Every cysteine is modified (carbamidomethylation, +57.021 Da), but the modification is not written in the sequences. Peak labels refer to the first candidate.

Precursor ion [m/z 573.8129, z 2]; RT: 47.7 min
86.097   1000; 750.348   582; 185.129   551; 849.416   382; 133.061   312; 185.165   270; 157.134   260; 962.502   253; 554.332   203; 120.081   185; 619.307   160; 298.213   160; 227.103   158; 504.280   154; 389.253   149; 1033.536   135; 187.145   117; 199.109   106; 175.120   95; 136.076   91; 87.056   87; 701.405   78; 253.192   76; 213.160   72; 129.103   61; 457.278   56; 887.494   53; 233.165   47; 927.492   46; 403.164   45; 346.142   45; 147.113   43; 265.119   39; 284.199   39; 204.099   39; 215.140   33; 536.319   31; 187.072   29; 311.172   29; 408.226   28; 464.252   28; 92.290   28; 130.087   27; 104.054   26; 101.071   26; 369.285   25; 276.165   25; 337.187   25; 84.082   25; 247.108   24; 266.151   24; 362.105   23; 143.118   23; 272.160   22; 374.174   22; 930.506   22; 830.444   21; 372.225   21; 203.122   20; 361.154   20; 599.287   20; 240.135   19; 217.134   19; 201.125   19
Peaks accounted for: [(175.120, "y(1) +R"), (276.165, "y(2) +T"), (389.253, "y(3) +L"), (504.280, "y(4) +D"), (619.307, "y(5) +D"), (750.348, "y(6) +M"), (849.416, "y(7) +V"), (962.502, "y(8) +L"), (1033.536, "y(9) +A"), (185.129, "b(2) +IA"), (298.213, "b(3) +L"), (372.225, "y(3)-17"), (157.134, "a(2)"), (185.165, "int(LV-28)"), (187.145, "int(LT-28)"), (213.160, "int(LV)"), (215.140, "int(LT)"), (284.199, "int(ALV)"), (346.142, "int(VMD)"), (362.105, "int(MDD)"), (86.097, "L/I immonium"), (104.054, "M immonium")]
Proposed peptide: IALVMDDLTR (0.99)
Modified residues: none
Molecular formula: C49H87N13O16S
Monoisotopic mass: 1145.6114 Da
Share of listed intensity explained: 66%
Bond coverage: 9 of 9
Protein match: ATP phosphoribosyltransferase (FUG_LOCUS580644, A0A2H3G4L5)
Protein positions: 301-310
Probable co-eluting peptide: EYAGITGVPEFPPAAAK [z=3] - y(1) 147.113, y(5) 457.278, y(6) 554.332, y(7) 701.405, y(8) 830.444, y(9) 927.492

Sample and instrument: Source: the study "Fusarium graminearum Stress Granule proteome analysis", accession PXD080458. The biological source of the sample is Fusarium graminearum. Recorded for this sample: extract: stress granule-enriched fraction. The proteins had been digested by trypsin. The instrument was Q Exactive.